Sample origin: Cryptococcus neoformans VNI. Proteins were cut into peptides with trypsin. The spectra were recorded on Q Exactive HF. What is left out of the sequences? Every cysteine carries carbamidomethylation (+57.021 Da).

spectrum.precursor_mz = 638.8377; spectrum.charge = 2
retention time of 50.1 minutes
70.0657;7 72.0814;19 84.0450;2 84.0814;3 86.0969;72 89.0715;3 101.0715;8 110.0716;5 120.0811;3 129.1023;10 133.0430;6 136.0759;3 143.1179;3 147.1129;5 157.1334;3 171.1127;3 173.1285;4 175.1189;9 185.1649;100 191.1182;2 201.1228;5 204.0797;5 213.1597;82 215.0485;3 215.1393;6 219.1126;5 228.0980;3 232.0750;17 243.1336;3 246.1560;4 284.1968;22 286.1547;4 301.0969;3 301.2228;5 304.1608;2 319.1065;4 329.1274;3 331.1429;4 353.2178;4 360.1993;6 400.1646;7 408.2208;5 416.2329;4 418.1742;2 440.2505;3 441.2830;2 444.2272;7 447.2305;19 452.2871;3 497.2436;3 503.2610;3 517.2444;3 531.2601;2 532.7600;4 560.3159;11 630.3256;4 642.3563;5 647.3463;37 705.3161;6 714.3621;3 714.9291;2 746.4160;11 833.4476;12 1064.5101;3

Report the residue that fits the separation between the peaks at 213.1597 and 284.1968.
Difference 71.0371, in line with alanine (A) (residue mass 71.0371).

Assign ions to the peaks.
y1+ +R (175.12), y2+ +A (246.16), y3+ +N (360.20), y4+ +S (447.23), y5+ +L (560.32), y6+ +S (647.35), y7+ +V (746.42), y8+ +S (833.45), y9++ +C (497.24), y10+ +A (1064.51), y10++ (532.76), b2+ +IV (213.16), b3+ +A (284.20), b4+ +C (444.23), b5+ +S (531.26), b6+ +V (630.33), y8-H2O++ (408.22), a2+ (185.16), a4+ (416.23), a5+ (503.26), internal VA-CO (143.12), internal VA (171.11), internal SL-CO (173.13), internal SL (201.12), internal AC-CO (204.08), internal AC (232.08), internal ACS-H2O (301.10), internal ACS (319.11), internal VAC (331.14), internal VACS (418.17), imm. V (72.08), imm. L/I (86.10), imm. C(cam) (133.04)

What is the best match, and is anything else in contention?
IVACSVSLSNAR (prob. 0.99)

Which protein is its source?
RNA helicase (CNAG_06585, J9VVY8), residues 1492 to 1503.